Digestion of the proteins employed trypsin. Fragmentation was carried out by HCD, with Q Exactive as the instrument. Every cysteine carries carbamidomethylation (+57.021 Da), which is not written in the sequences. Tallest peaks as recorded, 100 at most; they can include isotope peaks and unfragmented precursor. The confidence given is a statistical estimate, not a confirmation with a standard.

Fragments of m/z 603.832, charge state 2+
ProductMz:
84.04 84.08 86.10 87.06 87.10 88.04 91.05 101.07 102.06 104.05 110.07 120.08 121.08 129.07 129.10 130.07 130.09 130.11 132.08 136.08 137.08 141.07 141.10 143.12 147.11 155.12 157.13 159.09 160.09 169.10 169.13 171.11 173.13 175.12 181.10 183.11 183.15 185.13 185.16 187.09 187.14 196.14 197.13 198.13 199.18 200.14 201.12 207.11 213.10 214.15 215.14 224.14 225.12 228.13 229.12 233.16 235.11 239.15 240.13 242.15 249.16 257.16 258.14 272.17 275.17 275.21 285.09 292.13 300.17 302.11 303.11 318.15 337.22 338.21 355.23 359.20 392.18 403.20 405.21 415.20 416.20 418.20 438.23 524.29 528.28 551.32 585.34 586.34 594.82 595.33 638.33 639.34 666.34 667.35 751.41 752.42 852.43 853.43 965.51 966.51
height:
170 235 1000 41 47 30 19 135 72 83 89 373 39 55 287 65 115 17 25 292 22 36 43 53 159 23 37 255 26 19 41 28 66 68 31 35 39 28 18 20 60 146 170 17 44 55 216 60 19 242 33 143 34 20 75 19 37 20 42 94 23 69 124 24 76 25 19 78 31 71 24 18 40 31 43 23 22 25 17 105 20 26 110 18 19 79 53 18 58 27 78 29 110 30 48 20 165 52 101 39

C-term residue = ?
K = lysine.

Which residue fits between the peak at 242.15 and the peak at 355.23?
Between the peaks lies a gap of 113.08, matching leucine or isoleucine (L/I), for which the residue mass is 113.08.

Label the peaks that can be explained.
y1 at 147.11, y2 at 275.17, y3 at 438.23, y4 at 551.32, y5 at 666.34, y6 at 852.43, y7 at 965.51, b2 at 242.15, b3 at 355.23, y1-H2O at 129.10, y1-NH3 at 130.09, y2-H2O at 257.16, y2-NH3 at 258.14, y6-NH3++ at 418.20, b2-H2O at 224.14, b2-NH3 at 225.12, b3-H2O at 337.22, b3-NH3 at 338.21, b4-NH3 at 524.29, b5-H2O at 638.33, b6-H2O at 751.41, a1 at 101.07, a2 at 214.15, prec-H2O++ at 594.82, int. DI-CO at 201.12, int. DI at 229.12, int. LW-CO at 272.17, int. YQ at 292.13, int. LW at 300.17, int. WD at 302.11, int. DIY at 392.18, int. IYQ at 405.21, int. LWD at 415.20, int. LLWD at 528.28, imm Q-NH3 at 84.04, imm K-NH3 at 84.08, imm L/I at 86.10, imm D at 88.04, imm Y at 136.08, imm W at 159.09, imm L/I 13C at 87.10, y1-H2O 13C at 130.11, imm Y 13C at 137.08, imm W 13C at 160.09, int. LWD 13C at 416.20, prec-H2O++ 13C at 595.33, b5-H2O 13C at 639.34, y5 13C at 667.35, b6-H2O 13C at 752.42, y6 13C at 853.43, y7 13C at 966.51

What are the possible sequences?
QLLWDIYQK, 0.99